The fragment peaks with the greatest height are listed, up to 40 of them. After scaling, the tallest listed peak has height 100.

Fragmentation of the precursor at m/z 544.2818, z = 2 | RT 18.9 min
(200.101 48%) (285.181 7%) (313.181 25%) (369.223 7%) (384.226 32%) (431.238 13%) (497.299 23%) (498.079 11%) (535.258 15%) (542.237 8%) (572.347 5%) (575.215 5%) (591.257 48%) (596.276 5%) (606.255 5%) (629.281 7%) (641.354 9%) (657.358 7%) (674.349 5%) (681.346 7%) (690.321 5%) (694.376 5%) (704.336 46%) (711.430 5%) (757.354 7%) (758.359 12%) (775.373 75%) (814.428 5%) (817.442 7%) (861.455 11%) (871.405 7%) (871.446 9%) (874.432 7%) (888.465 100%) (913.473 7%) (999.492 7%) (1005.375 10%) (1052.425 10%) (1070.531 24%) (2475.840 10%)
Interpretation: AQLAIC[+57.0215]QQR
Match confidence: high, 99%
Molecular formula: C44H78N16O14S | Explained intensity: 72% | Bonds covered: 6 of 8 | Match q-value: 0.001 | Taxon: Camelus dromedarius | Measured neutral mass: 1086.549 Da | Order taken from the database: A1-Q2
Peak labels: b2 = 200.101 | a3 = 285.181 | b3 = 313.181 | b4 = 384.226 | y3 = 431.238 | b5 = 497.299 | p-H2O²⁺ = 535.258 | y4 = 591.257 | b6 = 657.358 | y5 = 704.336 | y6-NH3 = 758.359 | y6 = 775.373 | y7-NH3 = 871.446 | y7 = 888.465 | b8 = 913.473 | y8-NH3 = 999.492

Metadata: The biological material was derived from Camelus dromedarius. Experimental condition: material: cells. The protein sample was treated with trypsin for digestion. Mass spectrometer: TripleTOF 5600.